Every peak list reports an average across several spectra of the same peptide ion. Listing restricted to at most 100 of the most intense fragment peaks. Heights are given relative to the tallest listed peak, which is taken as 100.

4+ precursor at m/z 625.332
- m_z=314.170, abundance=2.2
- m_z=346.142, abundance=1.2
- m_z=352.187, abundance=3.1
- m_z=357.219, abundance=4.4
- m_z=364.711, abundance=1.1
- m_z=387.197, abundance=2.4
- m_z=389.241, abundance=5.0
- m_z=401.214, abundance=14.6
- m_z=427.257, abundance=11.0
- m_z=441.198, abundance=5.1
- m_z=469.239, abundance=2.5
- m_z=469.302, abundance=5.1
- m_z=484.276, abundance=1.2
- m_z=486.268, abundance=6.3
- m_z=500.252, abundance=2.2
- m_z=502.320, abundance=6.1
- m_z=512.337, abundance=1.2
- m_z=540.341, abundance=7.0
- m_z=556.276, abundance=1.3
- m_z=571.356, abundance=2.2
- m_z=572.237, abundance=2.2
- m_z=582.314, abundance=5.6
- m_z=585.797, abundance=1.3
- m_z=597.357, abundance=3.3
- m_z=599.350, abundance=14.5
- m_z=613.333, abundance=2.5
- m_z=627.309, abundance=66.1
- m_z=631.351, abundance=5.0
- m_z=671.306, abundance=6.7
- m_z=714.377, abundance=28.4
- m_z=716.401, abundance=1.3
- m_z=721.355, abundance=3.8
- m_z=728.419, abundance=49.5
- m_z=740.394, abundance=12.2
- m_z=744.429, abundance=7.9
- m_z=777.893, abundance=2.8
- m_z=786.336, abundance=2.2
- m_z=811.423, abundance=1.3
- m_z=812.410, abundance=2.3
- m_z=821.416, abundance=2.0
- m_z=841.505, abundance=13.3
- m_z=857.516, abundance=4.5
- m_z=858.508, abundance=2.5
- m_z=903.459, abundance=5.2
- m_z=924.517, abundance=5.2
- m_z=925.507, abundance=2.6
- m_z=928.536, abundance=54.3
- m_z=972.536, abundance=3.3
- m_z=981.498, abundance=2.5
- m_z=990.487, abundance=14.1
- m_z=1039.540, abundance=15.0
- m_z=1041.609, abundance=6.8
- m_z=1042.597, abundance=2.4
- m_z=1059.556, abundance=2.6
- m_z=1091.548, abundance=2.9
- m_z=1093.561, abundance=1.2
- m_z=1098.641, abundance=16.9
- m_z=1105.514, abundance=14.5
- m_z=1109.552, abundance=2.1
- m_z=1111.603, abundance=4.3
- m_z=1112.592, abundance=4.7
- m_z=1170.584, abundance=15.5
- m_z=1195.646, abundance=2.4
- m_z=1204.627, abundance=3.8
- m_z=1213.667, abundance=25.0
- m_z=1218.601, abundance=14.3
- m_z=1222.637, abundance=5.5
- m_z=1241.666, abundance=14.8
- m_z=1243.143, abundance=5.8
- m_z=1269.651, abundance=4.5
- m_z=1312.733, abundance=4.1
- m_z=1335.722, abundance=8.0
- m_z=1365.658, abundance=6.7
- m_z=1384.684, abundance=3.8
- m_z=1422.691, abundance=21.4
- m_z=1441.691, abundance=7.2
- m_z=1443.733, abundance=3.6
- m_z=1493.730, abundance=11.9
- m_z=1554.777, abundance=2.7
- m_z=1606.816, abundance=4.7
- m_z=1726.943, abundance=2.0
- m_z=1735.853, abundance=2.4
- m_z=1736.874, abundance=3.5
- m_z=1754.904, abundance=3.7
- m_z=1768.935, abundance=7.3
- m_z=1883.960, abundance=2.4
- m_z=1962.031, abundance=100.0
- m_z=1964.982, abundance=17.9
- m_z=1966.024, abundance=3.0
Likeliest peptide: SKGNVIDPLDM[+15.9949]VDGISLPELLEK
Match probability: 99%
PTMs: oxidation on M11
Formula: C109H184N26O38S
Calculated monoisotopic mass: 2497.2986 Da
Bonds covered: 16 of 22
From protein: Valine--tRNA ligase (valS, P07118)
Location: 558-580
Stretches of unproven order: S1-N4, P18-E19, L21-K23
Peak assignments:
- 364.711: y_6^2+
- 387.197: b_4
- 389.241: y_3
- 441.198: DPLD internal
- 469.239: b_5-NH3
- 486.268: b_5
- 502.320: y_4
- 571.356: a_6
- 582.314: b_6-NH3
- 599.350: b_6
- 714.377: b_7
- 728.419: y_6
- 811.423: b_8
- 841.505: y_7
- 924.517: b_9
- 925.507: b_9 M+1
- 928.536: y_8
- 990.487: b_19-NH3^2+
- 1039.540: b_10
- 1041.609: y_9
- 1042.597: y_9 M+1
- 1098.641: y_10
- 1195.646: y_11-H2O
- 1213.667: y_11
- 1312.733: y_12

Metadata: Species of origin: Escherichia coli. Tandem mass spectra were obtained by HCD.